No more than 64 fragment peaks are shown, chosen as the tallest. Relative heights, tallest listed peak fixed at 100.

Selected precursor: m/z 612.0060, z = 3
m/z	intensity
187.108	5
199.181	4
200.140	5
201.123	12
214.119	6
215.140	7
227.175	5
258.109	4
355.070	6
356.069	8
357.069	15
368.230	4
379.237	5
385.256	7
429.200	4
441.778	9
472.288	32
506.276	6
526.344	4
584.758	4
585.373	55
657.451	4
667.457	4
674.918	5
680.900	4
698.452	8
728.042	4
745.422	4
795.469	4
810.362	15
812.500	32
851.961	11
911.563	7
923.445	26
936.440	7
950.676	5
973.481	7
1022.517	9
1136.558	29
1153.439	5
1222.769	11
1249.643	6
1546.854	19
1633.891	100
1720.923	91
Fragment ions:
int(LI-CO): 199.181
b2+: 201.123
int(VN): 214.119
int(LI): 227.175
y3-NH3+: 368.230
y3+: 385.256
y4+: 472.288
y5+: 585.373
y6+: 698.452
y13++: 745.422
y7-NH3+: 795.469
b8+: 810.362
y7+: 812.500
y16-H2O++: 851.961
y8+: 911.563
b9+: 923.445
b10+: 1022.517
b11+: 1136.558
b12+: 1249.643
y14+: 1546.854
y15+: 1633.891
y16+: 1720.923
Leading candidate: LSSGENSLIVNILSPIR with a sodium ion in place of a proton (+21.982 Da) (unlocalised)
Assignment confidence: very likely, 90%
Next best: none in contention
Observed mass: 1832.996 Da

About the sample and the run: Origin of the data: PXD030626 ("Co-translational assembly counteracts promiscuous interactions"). Taxonomy: Saccharomyces cerevisiae. Sample conditions: material: affinity pull-down eluate. Enzymatic digestion was performed using trypsin. The instrument was Orbitrap Fusion Lumos. Peaks come from MaxQuant's processed lists, in which most multiply charged fragments are given as 1+.